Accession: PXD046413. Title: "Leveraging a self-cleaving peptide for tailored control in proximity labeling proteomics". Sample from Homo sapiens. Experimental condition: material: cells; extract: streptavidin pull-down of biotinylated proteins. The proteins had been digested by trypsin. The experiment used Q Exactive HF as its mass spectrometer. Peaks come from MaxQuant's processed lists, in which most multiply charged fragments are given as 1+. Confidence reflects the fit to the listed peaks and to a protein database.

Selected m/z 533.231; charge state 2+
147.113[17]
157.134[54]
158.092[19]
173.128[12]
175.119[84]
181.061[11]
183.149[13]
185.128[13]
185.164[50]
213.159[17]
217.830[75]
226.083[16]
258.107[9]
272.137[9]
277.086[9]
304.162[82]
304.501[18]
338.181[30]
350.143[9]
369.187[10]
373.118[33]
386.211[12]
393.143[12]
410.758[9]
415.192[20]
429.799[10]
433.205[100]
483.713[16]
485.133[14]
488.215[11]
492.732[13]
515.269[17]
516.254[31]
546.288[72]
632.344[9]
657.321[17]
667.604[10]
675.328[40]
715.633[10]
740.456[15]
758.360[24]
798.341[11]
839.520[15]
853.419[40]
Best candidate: ENM[Oxidation]EIEER
Estimated probability: 99%
Modifications: oxidation on M3; Chemical formula: C41H68N12O19S; Calculated monoisotopic mass: 1064.4444 Da; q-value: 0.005; Protein: SWI/SNF-related matrix-associated actin-dependent regulator of chromatin subfamily A member 1 (SMARCA1, P28370); Residues: 1014-1021; Protein's organism: Homo sapiens; Order not fixed by the main ion series: E1-M3
Peak assignments: y3 = 433.21, y1 = 175.12, y2 = 304.16, y4 = 546.29, y5 = 675.33, b3-H2O = 373.12, y3-H2O = 415.19, y1-NH3 = 158.09, y5-H2O = 657.32, b2-H2O = 226.08, int M[Oxidation]E = 277.09